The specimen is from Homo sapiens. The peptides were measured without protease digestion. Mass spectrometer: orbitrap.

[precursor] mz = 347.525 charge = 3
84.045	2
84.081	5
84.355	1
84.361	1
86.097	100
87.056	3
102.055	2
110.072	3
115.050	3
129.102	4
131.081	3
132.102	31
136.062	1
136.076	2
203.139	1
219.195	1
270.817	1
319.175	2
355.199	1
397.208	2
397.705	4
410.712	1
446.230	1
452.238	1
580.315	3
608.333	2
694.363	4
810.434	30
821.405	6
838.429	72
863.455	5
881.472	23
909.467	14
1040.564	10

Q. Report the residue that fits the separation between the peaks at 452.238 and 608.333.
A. Measured gap 156.095 versus residue mass 156.101: a match to arginine (R).

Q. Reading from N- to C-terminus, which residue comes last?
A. L/I (leucine or isoleucine).

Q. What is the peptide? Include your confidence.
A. SARHRTEAL - 0.99

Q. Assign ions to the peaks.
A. 132.10 [y1], 203.14 [y2], 452.24 [b4], 608.33 [b5], 355.20 [b6^2], 838.43 [b7], 909.47 [b8], 821.41 [b7-17], 410.71 [b7-18^2], 446.23 [b8-18^2], 131.08 [a2], 810.43 [a7], 881.47 [a8], 1040.56 [prec], 84.05 [imm. E-18], 86.10 [imm. L/I], 102.06 [imm. E], 110.07 [imm. H]

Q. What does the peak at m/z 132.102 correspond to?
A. The ion y1 accounts for m/z 132.102: the last residue (L), charge 1+.

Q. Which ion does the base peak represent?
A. The peak at m/z 86.097 comes from imm. L/I, that is, the immonium ion of leucine or isoleucine.

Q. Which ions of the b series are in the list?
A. b4, b5, b6, b7 and b8.

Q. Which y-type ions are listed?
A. y1 and y2.